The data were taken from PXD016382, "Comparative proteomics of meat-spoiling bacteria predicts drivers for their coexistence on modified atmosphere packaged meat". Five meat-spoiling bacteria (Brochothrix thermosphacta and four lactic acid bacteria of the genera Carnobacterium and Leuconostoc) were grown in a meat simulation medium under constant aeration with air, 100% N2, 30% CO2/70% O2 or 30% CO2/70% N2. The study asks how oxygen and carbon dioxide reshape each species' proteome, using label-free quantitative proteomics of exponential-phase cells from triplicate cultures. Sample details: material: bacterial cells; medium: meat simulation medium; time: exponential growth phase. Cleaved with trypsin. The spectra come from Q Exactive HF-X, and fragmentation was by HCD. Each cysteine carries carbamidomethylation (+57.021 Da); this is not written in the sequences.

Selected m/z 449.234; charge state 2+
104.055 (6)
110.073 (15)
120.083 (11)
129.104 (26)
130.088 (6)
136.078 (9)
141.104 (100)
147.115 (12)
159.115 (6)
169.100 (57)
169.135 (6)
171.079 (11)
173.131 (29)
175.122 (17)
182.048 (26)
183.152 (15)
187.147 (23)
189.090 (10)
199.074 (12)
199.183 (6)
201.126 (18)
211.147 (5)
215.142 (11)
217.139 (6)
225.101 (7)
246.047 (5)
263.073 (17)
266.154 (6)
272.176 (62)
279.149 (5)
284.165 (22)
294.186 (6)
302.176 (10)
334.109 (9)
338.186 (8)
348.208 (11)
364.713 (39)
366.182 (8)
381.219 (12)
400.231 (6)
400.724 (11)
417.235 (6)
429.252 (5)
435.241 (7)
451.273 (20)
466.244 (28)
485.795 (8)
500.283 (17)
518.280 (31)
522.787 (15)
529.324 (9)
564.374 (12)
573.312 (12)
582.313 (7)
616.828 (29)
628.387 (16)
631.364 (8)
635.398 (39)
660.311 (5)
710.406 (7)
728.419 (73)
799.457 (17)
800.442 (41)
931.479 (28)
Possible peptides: {"DM[+15.9949]AILYR": "90%"}
Calculated monoisotopic mass: 896.4426 Da; Share of listed intensity explained: 13%; Bonds covered: 5 of 6; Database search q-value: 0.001; Measured neutral mass: 896.453 Da; Residues the ladder does not order: D1-M2
Assigned peaks:
y1 175.122
y2 338.186
y3 451.273
y5 635.398
b2 263.073
b3 334.109
b2-CH4SO 199.074
parent-CH4SO(2+) 417.235
imm M 104.055
imm Y 136.078